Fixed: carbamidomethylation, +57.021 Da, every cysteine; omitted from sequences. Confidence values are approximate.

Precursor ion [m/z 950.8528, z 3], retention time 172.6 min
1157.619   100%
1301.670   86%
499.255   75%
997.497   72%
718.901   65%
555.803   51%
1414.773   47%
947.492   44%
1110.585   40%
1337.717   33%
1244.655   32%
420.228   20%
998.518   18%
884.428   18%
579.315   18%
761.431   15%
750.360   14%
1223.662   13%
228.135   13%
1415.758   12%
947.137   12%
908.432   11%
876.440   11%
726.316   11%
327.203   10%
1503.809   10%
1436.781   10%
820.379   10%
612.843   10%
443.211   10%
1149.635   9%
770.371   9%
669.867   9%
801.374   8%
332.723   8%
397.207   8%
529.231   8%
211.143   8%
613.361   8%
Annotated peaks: {"420.228": "y3", "761.431": "y6", "876.440": "y7", "947.492": "y8", "1157.619": "y10", "579.315": "y10(2+)", "1244.655": "y11", "1301.670": "y12", "1414.773": "y13", "529.231": "b4", "770.371": "b6", "884.428": "b7", "997.497": "b8", "499.255": "b8(2+)", "1110.585": "b9", "555.803": "b9(2+)", "1223.662": "b10", "1337.717": "b11", "1436.781": "b12", "718.901": "b12(2+)", "211.143": "internal-PI", "228.135": "internal-LN", "327.203": "internal-LNV", "397.207": "internal-PIAD"}
Leading candidate: HYLDQLNLILNVLGSPIADDLLCIK (secure, 99%)
Modifications: only the fixed ones; Error: +0.2 ppm; Explained intensity: 83%; Backbone bonds with an ion: 15 of 24; Protein's organism: Nematostella vectensis; Residues the ladder does not order: H1-D4, Q5-L6, P16-I17, D20-L22, C23-K25

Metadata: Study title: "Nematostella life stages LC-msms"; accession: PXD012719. The sample was taken from Nematostella vectensis. Proteins were cut into peptides with trypsin. Instrument and fragmentation method: Q Exactive, HCD.